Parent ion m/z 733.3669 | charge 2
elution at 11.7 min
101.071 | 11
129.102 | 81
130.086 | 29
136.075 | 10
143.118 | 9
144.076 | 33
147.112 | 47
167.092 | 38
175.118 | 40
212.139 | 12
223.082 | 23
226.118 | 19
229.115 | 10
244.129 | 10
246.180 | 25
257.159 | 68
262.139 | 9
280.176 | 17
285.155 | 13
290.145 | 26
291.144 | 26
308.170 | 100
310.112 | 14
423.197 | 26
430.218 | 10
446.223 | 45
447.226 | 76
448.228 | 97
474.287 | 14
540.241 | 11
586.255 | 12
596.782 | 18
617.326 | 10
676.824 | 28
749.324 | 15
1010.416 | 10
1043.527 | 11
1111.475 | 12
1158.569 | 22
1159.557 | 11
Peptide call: LH(cam)DYYKDEVVK
Posterior probability: 0.75
Fragment annotation: y1-H2O = 129.102; y1-NH3 = 130.086; imm Y = 136.075; y1 = 147.112; y2 = 246.180; a2 = 280.176; b2 = 308.170; b3 = 423.197; y4 = 474.287; b4 = 586.255; y10^2 = 676.824; b5 = 749.324; y8 = 1043.527; y9 = 1158.569

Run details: The proteins underwent trypsin digestion. These are HCD spectra acquired on Q Exactive HF.